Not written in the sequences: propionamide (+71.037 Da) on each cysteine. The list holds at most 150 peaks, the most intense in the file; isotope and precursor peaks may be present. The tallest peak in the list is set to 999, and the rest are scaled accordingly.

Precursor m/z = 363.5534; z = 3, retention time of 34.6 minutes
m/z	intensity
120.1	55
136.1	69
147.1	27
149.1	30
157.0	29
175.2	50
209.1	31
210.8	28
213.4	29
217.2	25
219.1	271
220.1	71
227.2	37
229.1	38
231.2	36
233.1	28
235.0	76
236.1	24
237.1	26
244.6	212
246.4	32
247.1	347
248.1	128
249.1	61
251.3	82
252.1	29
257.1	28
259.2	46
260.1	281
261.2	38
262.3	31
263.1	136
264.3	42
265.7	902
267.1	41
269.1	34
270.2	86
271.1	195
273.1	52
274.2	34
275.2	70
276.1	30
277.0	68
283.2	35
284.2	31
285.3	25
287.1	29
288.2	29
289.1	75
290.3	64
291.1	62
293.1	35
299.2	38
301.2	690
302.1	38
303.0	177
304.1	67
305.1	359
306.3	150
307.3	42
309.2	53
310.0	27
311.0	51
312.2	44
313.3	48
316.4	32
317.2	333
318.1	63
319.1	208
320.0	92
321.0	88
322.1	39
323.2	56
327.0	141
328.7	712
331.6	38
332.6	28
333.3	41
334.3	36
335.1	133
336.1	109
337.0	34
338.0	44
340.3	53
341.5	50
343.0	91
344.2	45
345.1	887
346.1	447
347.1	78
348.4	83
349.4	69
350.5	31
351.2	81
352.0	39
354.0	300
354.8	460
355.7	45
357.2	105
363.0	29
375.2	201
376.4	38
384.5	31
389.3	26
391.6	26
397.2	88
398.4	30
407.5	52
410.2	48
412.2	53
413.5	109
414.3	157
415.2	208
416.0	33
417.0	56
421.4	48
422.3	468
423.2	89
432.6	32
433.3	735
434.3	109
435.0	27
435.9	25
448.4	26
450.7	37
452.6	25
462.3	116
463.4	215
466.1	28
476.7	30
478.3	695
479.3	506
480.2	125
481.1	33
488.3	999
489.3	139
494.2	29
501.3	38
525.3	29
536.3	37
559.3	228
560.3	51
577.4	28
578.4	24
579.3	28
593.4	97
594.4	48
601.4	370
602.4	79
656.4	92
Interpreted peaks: y1 147.1, y2 260.1, y3 375.2, y4 488.3, y4(2+) 244.6, y5 559.3, y6 656.4, y6(2+) 328.7, b2 270.2, b3 433.3, b4(2+) 265.7, b5 601.4, b5(2+) 301.2, y3-H2O 357.2, b7(2+) or b3-H2O 415.2, immonium Y 136.1, y3+i 376.4, b3+i 434.3, y4+i 489.3, y5+i 560.3, b5+i 602.4
Candidate peptides: {"RIYPAIDIK": "99%"}
Chemical formula: C51H85N13O13 | Calculated monoisotopic mass: 1087.6390 Da | Precursor mass error: -0.6 ppm | Backbone bonds with an ion: 7 of 8 | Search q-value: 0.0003 | Observed mass: 1087.638 Da | Order taken from the database: R1-I2

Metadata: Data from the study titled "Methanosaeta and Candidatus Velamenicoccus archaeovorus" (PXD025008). Sample conditions: run type: fraction series; organism: Methanosaeta and Candidatus Velamenicoccus archaeovorus (enrichment culture); material: cells; medium: methanogenic medium with limonene as carbon source; fraction: gel slice 02. enzyme=trypsin. Tandem mass spectra were obtained on LTQ Orbitrap Velos by means of CID fragmentation. Fragment m/z values are accurate only to about 0.5.